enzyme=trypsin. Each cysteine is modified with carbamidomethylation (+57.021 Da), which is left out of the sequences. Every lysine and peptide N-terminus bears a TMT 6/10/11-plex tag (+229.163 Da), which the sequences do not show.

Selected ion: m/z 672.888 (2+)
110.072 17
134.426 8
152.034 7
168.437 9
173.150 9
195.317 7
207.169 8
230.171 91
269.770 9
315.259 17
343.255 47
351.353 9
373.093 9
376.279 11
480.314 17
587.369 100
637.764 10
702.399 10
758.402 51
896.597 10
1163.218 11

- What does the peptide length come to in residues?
  Peptide length = 7 residues.

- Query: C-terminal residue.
  Lysine (K)

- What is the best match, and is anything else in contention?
  LHYDPNK - 98%

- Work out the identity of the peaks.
  110.07  H immonium
230.17  tag ion
315.26  a1
343.26  b1
376.28  y1
480.31  b2
587.37  y3
702.40  y4
758.40  b4

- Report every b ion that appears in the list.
  b1, b2 and b4.

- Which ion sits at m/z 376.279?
  The peak at m/z 376.279 is the ion y1, which here means the last residue (K), charge 1+.

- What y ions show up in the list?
  y1, y3 and y4.

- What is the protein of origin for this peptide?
  Cyclin-dependent kinase 2 (CDK2, P24941), residues 267 to 273.